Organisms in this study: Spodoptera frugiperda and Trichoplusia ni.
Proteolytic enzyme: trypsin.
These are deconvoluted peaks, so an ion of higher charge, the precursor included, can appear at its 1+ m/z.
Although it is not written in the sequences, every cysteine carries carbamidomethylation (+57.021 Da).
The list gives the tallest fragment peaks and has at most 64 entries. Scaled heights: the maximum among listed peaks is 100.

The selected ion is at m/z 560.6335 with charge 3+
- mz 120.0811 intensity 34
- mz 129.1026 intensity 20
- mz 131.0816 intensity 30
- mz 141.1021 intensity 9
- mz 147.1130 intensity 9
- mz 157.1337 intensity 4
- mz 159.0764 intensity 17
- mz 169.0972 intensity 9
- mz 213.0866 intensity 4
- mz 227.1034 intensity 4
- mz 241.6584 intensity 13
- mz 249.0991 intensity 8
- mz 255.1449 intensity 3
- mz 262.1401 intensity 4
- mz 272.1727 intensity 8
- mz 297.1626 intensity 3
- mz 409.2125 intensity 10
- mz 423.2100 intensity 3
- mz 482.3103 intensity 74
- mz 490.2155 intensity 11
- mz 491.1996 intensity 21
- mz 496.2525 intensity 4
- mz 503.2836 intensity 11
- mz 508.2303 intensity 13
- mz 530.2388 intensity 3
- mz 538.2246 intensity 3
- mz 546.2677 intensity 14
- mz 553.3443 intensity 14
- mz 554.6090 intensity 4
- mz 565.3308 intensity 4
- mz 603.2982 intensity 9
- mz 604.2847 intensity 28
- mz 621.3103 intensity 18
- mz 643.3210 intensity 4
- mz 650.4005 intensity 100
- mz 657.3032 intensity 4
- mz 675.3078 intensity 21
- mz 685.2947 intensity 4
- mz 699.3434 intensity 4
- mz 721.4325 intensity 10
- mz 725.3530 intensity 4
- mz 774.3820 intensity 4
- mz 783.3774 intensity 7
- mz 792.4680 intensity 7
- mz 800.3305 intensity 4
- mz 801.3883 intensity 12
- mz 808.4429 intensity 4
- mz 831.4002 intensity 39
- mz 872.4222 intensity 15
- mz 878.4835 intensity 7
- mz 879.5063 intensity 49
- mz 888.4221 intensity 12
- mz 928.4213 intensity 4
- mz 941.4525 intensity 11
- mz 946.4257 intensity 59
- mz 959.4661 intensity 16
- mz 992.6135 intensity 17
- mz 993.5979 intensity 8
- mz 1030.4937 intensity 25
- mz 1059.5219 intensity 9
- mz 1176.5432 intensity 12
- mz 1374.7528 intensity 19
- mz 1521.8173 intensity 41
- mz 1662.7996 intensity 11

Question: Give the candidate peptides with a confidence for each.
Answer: SAFSSAHLSAAPAPLPR
Match confidence: 99%

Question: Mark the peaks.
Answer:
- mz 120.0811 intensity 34 imm(F)
- mz 129.1026 intensity 20 ?
- mz 131.0816 intensity 30 a2
- mz 141.1021 intensity 9 int AP-CO
- mz 147.1130 intensity 9 ?
- mz 157.1337 intensity 4 ?
- mz 159.0764 intensity 17 b2
- mz 169.0972 intensity 9 int AP
- mz 213.0866 intensity 4 ?
- mz 227.1034 intensity 4 ?
- mz 241.6584 intensity 13 y4(2+)
- mz 249.0991 intensity 8 ?
- mz 255.1449 intensity 3 y2-NH3
- mz 262.1401 intensity 4 ?
- mz 272.1727 intensity 8 y2
- mz 297.1626 intensity 3 ?
- mz 409.2125 intensity 10 ?
- mz 423.2100 intensity 3 ?
- mz 482.3103 intensity 74 y4
- mz 490.2155 intensity 11 ?
- mz 491.1996 intensity 21 ?
- mz 496.2525 intensity 4 ?
- mz 503.2836 intensity 11 ?
- mz 508.2303 intensity 13 ?
- mz 530.2388 intensity 3 ?
- mz 538.2246 intensity 3 ?
- mz 546.2677 intensity 14 ?
- mz 553.3443 intensity 14 y5
- mz 554.6090 intensity 4 ?
- mz 565.3308 intensity 4 y11(2+)
- mz 603.2982 intensity 9 ?
- mz 604.2847 intensity 28 ?
- mz 621.3103 intensity 18 ?
- mz 643.3210 intensity 4 ?
- mz 650.4005 intensity 100 y6
- mz 657.3032 intensity 4 ?
- mz 675.3078 intensity 21 ?
- mz 685.2947 intensity 4 ?
- mz 699.3434 intensity 4 ?
- mz 721.4325 intensity 10 y7
- mz 725.3530 intensity 4 ?
- mz 774.3820 intensity 4 ?
- mz 783.3774 intensity 7 b8-H2O
- mz 792.4680 intensity 7 y8
- mz 800.3305 intensity 4 ?
- mz 801.3883 intensity 12 b8
- mz 808.4429 intensity 4 ?
- mz 831.4002 intensity 39 ?
- mz 872.4222 intensity 15 ?
- mz 878.4835 intensity 7 ?
- mz 879.5063 intensity 49 y9
- mz 888.4221 intensity 12 b9
- mz 928.4213 intensity 4 ?
- mz 941.4525 intensity 11 b10-H2O
- mz 946.4257 intensity 59 ?
- mz 959.4661 intensity 16 b10
- mz 992.6135 intensity 17 ?
- mz 993.5979 intensity 8 ?
- mz 1030.4937 intensity 25 b11
- mz 1059.5219 intensity 9 ?
- mz 1176.5432 intensity 12 ?
- mz 1374.7528 intensity 19 y14
- mz 1521.8173 intensity 41 y15
- mz 1662.7996 intensity 11 ?

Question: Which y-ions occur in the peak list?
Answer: y2, y4, y5, y6, y7, y8, y9, y11, y14 and y15.

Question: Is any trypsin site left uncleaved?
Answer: No.